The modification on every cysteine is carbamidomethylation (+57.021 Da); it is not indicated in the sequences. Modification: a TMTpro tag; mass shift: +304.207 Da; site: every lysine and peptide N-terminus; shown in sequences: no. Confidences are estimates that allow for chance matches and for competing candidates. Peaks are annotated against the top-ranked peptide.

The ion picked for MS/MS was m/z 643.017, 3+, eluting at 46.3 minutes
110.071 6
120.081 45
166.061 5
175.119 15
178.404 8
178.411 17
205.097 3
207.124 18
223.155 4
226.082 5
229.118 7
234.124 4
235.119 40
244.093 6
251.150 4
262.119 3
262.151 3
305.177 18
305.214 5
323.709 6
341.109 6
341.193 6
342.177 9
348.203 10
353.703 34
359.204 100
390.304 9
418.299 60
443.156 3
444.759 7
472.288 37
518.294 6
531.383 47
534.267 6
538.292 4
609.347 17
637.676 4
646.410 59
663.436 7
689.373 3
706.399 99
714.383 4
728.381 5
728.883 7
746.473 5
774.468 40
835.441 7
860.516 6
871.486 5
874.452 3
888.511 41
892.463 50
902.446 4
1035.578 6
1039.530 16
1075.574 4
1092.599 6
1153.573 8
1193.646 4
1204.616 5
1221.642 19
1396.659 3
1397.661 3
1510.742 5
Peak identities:
110.071 Imm-H
120.081 Imm-F
175.119 y1
205.097 FG internal
207.124 PH-CO internal
223.155 HI-CO internal
229.118 LD internal
234.124 NF-CO internal
235.119 PH internal
244.093 DQ internal
251.150 HI internal
262.119 NF internal
262.151 y2
305.177 y5^2
305.214 tag ion
341.193 y3-H2O
342.177 y3-NH3
348.203 PHI internal
353.703 y6^2
359.204 y3
390.304 a1
418.299 b1
472.288 y4
531.383 b2
609.347 y5
646.410 b3
689.373 y6-NH3
706.399 y6
728.381 b10^2
728.883 b10^2 isotope
746.473 a4
774.468 b4
835.441 y7
860.516 a5
871.486 b5-NH3
874.452 y8-H2O
888.511 b5
892.463 y8
1035.578 b6
1039.530 y9
1075.574 b7-NH3
1092.599 b7
1153.573 y10
1193.646 a8
1204.616 b8-NH3
1221.642 b8
1396.659 y12
1397.661 y12 isotope
Sequence: ILDQNFGEPHIPSR, probability 0.99
Explained intensity: 90%
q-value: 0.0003
Measured neutral mass: 1926.029 Da
Residues the ladder does not order: none

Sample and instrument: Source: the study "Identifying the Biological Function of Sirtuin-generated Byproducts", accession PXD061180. Derived from Homo sapiens. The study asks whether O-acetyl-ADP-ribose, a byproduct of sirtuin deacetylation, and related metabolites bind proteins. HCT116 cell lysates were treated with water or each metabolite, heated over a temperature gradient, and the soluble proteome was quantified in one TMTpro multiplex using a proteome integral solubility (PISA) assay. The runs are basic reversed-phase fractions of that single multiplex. Recorded for this sample: strain: HCT116; material: cell lysate; extract: soluble fraction after 48-58 °C heat gradient; multiplexed treatments: water control, O-acetyl-ADP-ribose, ADP-ribose, nicotinamide, NAD, AMP (1 mM each). Enzyme used for proteolysis: trypsin. Measured on Orbitrap Fusion Lumos (HCD).